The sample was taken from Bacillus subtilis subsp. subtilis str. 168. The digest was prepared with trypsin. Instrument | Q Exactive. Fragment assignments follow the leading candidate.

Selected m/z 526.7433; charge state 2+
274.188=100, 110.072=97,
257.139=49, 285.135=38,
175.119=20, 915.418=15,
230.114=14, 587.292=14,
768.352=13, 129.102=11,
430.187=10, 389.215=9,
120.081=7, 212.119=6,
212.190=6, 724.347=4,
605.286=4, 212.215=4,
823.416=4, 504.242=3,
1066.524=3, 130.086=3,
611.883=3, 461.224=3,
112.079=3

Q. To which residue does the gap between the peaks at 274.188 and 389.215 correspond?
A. Gap 115.027: aspartate (D), residue mass 115.027.

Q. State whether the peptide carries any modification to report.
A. Yes, the peptide carries deamidation on N5.

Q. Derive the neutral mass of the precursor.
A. That works out to 1051.472 Da: (m/z − 1.00728) × 2.

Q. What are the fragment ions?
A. y1 at 175.119, y2 at 274.188, y3 at 389.215, y4 at 504.242, y5 at 605.286, y6 at 768.352, y7 at 915.418, b2 at 285.135, b3-H2O at 430.187, a2 at 257.139, Imm-H at 110.072, Imm-F at 120.081

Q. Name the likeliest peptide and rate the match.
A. HFYTN[+0.9840]DVR (very high, 99%)

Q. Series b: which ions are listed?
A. b2.